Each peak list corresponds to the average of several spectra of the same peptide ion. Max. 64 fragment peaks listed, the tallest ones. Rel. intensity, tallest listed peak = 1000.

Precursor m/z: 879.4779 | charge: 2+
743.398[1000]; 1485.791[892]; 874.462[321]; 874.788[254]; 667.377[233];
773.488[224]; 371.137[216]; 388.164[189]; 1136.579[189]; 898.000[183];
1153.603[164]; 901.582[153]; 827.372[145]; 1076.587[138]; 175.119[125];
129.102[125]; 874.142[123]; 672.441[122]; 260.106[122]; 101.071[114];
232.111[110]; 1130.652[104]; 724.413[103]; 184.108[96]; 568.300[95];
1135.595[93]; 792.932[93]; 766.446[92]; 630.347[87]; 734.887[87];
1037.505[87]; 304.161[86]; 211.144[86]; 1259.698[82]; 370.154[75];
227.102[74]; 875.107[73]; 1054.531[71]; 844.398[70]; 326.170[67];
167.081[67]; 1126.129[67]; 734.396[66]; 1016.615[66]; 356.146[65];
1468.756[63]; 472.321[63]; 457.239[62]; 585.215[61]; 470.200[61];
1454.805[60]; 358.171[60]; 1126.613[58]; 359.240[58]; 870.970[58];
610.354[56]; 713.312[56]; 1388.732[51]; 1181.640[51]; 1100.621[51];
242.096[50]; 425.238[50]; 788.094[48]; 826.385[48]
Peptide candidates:
- FYPLHTGHIYLIQR, probability 60%
Fragment annotation:
101.07 → immonium Q
175.12 → y_1
610.35 → y_10-H2O^2
667.38 → y_11-NH3^2
724.41 → y_12^2
870.97 → prec-NH3^2
1100.62 → y_9

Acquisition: Sample: Escherichia coli. MS2 fragmentation method: HCD.